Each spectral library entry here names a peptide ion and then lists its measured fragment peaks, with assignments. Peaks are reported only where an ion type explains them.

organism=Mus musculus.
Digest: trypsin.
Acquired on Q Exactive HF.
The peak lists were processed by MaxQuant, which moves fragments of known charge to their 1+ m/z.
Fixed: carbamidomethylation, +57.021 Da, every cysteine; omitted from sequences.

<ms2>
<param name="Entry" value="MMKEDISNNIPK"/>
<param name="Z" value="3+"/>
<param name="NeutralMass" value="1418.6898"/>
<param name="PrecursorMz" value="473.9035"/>
<peak_mz>104.054 129.103 130.087 147.113 187.091 226.156 235.094 244.166 316.126 357.251 373.174 429.211 471.295 504.214 579.313 585.337 635.254 655.345 672.370 748.341 1029.523</peak_mz>
<intensity>42 48 3 9 12 17 14 100 21 3 5 4 3 4 2 6 24 3 17 3 2</intensity>
<ion>"imm(M)" "y1-H2O" "y1-NH3" "y1" "b3-H2O^2+" "y2-H2O" "a2" "y2" "internal SNN" "y3" "b3-H2O" "internal ISNN" "y4" "internal MKED" "y10^2+" "y5" "b5" "y6-NH3" "y6" "b6" "y9"</ion>
</ms2>
Reliability: confident